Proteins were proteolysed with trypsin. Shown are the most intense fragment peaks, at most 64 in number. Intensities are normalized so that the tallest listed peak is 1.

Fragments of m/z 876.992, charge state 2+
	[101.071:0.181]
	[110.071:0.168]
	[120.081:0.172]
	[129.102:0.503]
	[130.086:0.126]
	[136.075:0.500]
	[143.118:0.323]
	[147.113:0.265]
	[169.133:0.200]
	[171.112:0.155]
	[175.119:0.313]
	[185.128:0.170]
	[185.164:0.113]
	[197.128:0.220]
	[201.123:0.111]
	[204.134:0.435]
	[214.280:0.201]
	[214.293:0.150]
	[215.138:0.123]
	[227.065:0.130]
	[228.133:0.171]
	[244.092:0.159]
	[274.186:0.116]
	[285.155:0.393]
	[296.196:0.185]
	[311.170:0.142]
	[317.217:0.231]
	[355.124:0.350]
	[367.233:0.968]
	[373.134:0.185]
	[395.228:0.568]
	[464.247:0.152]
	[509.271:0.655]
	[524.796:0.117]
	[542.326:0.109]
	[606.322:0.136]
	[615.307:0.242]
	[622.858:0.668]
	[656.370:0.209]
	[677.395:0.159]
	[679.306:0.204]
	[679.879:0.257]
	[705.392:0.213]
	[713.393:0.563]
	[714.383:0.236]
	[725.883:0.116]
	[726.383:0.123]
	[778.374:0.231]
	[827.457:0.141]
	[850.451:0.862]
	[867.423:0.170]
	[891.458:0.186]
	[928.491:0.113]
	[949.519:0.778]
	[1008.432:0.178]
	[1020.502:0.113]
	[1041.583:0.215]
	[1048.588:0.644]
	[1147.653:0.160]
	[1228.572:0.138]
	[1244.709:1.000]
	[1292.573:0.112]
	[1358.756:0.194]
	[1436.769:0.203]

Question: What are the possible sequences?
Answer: [Gln->pyro-Glu]-QIGINPVVVHGGGPQIGK, probability 0.99

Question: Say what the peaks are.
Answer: 101.071: imm Q | 110.071: imm H | 129.102: y(1)-H2O | 130.086: y(1)-NH3 | 143.118: internal IG-CO | 147.113: y(1) | 171.112: internal IG | 197.128: a(2) | 204.134: y(2) | 228.133: internal IN | 285.155: internal GIN | 296.196: internal PVV | 311.170: internal NPV | 317.217: y(3) | 367.233: a(4) | 395.228: b(4) | 509.271: b(5) | 524.796: y(11)²⁺ | 542.326: y(5) | 606.322: b(6) | 622.858: y(13)²⁺ | 656.370: y(7) | 677.395: a(7) | 679.879: y(14)²⁺ | 705.392: b(7) | 713.393: y(8) | 850.451: y(9) | 949.519: y(10) | 1048.588: y(11) | 1147.653: y(12) | 1244.709: y(13) | 1358.756: y(14) | 1436.769: b(15)
Further peaks fit a co-eluting peptide: EDQLDDEDKEEM[Oxidation]LELVEM[Oxidation]EVR/3 at m/z 876.05, with 175.119: y(1) | 274.186: y(2) | 373.134: b(3) | 679.306: y(5) | 778.374: y(6) | 891.458: y(7) | 1020.502: y(8)